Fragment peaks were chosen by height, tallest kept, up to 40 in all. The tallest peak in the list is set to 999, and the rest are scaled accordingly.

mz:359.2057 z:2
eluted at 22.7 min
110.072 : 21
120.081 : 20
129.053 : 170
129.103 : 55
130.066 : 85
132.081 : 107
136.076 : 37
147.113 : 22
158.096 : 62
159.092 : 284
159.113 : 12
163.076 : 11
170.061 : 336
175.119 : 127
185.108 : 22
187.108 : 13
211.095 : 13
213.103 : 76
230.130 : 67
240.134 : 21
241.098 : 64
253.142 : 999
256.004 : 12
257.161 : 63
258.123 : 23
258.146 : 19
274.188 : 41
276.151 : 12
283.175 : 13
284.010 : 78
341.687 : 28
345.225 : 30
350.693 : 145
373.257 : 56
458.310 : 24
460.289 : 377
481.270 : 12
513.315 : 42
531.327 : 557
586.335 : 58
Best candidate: WASVVR
Probability: 99%
Other possibilities: none found
Precursor mass error: -0.2 ppm
Source protein: Cytoplasmic dynein 1 light intermediate chain 1 (DYNC1LI1, Q9Y6G9)
Position in protein: 165-170
Taxon: Homo sapiens
Observed mass: 716.397 Da
Peak assignments: immonium W = 159.09; internal SV-CO = 159.11; y1 = 175.12; internal SV = 187.11; a2 = 230.13; internal ASV-H2O = 240.13; y2-NH3 = 257.16; b2 = 258.12; internal ASV = 258.15; y2 = 274.19; p-NH3++ = 350.69; y3 = 373.26; y4 = 460.29; y5-H2O = 513.32; y5 = 531.33

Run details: The biological source of the sample is Homo sapiens. The digesting enzyme was trypsin. Fragmentation | HCD.